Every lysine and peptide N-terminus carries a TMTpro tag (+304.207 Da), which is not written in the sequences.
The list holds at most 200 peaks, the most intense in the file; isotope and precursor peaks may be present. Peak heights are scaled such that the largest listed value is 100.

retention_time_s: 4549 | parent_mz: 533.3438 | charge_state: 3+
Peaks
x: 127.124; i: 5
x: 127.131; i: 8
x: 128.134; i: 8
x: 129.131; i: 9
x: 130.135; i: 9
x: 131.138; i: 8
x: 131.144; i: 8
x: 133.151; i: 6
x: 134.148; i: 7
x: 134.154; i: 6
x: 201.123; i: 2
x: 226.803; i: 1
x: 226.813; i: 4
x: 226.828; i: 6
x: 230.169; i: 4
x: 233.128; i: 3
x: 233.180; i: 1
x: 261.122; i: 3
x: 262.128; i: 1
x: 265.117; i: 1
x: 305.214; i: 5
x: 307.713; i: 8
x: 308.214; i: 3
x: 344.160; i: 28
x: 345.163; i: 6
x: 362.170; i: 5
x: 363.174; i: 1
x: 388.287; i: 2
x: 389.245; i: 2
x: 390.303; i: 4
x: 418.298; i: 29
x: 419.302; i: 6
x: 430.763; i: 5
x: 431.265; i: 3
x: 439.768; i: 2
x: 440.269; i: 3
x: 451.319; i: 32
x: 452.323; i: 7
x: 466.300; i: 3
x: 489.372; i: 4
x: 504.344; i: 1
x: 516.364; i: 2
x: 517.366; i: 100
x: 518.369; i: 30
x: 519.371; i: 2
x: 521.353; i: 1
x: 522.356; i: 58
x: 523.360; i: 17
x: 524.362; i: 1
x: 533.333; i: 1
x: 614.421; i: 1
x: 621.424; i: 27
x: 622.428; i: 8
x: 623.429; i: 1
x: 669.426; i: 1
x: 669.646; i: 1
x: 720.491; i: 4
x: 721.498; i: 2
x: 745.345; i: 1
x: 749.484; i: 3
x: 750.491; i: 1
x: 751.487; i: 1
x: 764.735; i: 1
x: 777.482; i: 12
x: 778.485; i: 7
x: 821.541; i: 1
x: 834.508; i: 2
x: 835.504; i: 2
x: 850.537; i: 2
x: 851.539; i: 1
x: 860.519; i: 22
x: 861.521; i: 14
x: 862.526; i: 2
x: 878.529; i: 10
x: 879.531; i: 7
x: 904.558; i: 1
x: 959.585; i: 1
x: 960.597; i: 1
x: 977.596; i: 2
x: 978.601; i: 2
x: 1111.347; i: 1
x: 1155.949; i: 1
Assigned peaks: 451.319 is y1, 522.356 is y2, 621.424 is y3, 720.491 is y4, 821.541 is y5, 418.298 is b1, 517.366 is b2, 614.421 is b3, 777.482 is b4, 878.529 is b5, 977.596 is b6, 504.344 is y2-H2O, 860.519 is b5-H2O, 959.585 is b6-H2O, 390.303 is a1, 489.372 is a2, 749.484 is a4, 850.537 is a5, 201.123 is TV internal, 233.128 is PY-CO internal, 261.122 is PY internal, 265.117 is YT internal, 344.160 is PYT-H2O internal, 362.170 is PYT internal, 305.214 is cleaved tag, 127.124 is reporter ion, 127.131 is reporter ion, 128.134 is reporter ion, 129.131 is reporter ion, 130.135 is reporter ion, 131.138 is reporter ion, 131.144 is reporter ion, 133.151 is reporter ion, 134.148 is reporter ion, 134.154 is reporter ion, 262.128 is PY internal 13C, 345.163 is PYT-H2O internal 13C, 363.174 is PYT internal 13C, 419.302 is b1 13C, 452.323 is y1 13C, 518.369 is b2 13C, 519.371 is b2 13C2, 523.360 is y2 13C, 524.362 is y2 13C2, 622.428 is y3 13C, 623.429 is y3 13C2, 721.498 is y4 13C, 750.491 is a4 13C, 778.485 is b4 13C, 851.539 is a5 13C, 861.521 is b5-H2O 13C, 862.526 is b5-H2O 13C2, 879.531 is b5 13C, 960.597 is b6-H2O 13C, 978.601 is b6 13C
Best hit: LVPYTVVAK
Probability correct: 0.99
Close rivals: none in contention
PTMs: only the fixed ones | Mass error: -0.3 ppm | Share of listed intensity explained: 90% | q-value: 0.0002 | Organism: Bdellovibrio bacteriovorus | Order taken from the database: none

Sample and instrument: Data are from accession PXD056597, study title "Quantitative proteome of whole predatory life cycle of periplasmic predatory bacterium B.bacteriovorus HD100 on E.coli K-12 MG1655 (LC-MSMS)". The sample derives from Bdellovibrio bacteriovorus HD100. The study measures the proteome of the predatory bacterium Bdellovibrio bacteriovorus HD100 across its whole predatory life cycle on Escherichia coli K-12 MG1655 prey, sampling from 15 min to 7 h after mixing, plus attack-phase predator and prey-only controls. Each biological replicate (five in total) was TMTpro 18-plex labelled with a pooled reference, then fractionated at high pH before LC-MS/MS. Cell pellets boiled in SDS/DTT, SP3 cleanup, trypsin digestion, TMTpro 18-plex labelling with pooled reference, high-pH reversed-phase prefractionation into 9 pools, nano-LC C18 DDA on Orbitrap with HCD. Conditions of this sample: strain: HD100 and K-12 MG1655; material: cell pellet; genotype: wild type; medium: Ca/HEPES buffer. Proteins were digested with trypsin. Mass spectrometer: Orbitrap Fusion Lumos.